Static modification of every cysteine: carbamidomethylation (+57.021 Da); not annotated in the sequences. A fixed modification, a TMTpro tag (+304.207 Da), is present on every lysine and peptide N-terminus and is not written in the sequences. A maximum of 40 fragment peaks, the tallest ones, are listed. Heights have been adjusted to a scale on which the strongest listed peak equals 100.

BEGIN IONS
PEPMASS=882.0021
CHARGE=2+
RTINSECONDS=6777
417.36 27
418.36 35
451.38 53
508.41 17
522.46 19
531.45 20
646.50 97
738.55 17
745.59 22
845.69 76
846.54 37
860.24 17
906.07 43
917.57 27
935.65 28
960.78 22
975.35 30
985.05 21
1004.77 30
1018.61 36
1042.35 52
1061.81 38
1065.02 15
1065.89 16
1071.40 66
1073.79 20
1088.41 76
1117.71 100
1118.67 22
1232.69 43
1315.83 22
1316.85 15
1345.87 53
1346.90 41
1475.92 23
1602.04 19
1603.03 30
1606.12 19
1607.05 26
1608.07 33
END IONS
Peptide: LLDVTGGLGTDELR
Probability: 99%
Lower-ranked matches: none in contention
Calculated mass: 1761.9797 Da; Mass error: +5.6 ppm; Explained intensity: 39%; Backbone bonds with an ion: 9 of 13; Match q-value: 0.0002; Observed mass: 1761.990 Da; Order taken from the database: G9-D11, L13-R14
Marked peaks: 417.36 = y3 +ELR, 917.57 = y9, 1018.61 = y10 +T, 1117.71 = y11 +V, 1232.69 = y12 +D, 1345.87 = y13 +L, 418.36 = b1 +L, 531.45 = b2 +L, 646.50 = b3 +D, 745.59 = b4 +V, 960.78 = b7 +TGG, 1073.79 = b8 +L, 1475.92 = b12, 1118.67 = y11 isotope

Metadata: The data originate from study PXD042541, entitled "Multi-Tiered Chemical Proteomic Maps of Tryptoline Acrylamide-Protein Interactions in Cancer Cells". In terms of species, the sample is from Homo sapiens. Recorded for this sample: strain: Ramos; material: cells. Protease: trypsin. Fragmentation mode: CID. Low-resolution MS/MS; allow 0.5 m/z on fragment masses.